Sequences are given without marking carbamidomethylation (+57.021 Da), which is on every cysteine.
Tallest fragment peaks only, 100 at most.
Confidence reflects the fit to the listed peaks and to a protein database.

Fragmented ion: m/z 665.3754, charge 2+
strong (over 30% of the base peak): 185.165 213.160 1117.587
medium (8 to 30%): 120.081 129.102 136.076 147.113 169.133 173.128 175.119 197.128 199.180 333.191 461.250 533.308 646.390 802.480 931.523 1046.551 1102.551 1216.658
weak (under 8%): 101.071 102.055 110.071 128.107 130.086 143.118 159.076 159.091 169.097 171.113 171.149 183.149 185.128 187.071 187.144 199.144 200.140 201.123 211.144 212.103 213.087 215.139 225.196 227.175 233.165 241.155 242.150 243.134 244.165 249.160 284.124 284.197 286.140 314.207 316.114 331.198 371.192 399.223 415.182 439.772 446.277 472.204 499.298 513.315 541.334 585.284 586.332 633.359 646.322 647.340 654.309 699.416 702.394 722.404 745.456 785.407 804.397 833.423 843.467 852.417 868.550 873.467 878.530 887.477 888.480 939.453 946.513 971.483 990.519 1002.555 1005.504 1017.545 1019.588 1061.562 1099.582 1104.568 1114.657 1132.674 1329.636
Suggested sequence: IVADEGVLSLWK, 99%
Chemical formula: C62H100N14O18
Share of listed intensity explained: 59%
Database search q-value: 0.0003
Measured neutral mass: 1328.736 Da
Annotated peaks:
102.055,Imm-E
129.102,y1-H2O
130.086,y1-NH3
143.118,internal VA-CO
147.113,y1
159.076,internal AD-CO
159.091,Imm-W
171.113,internal VA
173.128,internal LS-CO
185.165,a2
187.071,internal AD
201.123,internal LS
213.160,b2
284.197,b3
286.140,internal VAD
314.207,internal LSL
316.114,internal ADE
333.191,y2
399.223,b4
415.182,internal VADE
446.277,y3
533.308,y4
585.284,b6
646.390,y5
745.456,y6
802.480,y7
931.523,y8
1046.551,y9
1099.582,y10-H2O
1117.587,y10
1216.658,y11

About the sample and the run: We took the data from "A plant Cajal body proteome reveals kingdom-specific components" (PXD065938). Sample origin: Nicotiana benthamiana. The sample: material: leaf nuclear fractions and isolated Cajal bodies; extract: fluorescence-activated sorted nuclei and particles, crosslink reversed; method: label-free, Orbitrap Exploris 480, top20 HCD; pooled peak list. Peptides were generated by digestion with trypsin. Multiply charged fragments may be listed at their singly charged m/z, since the data were charge-deconvoluted.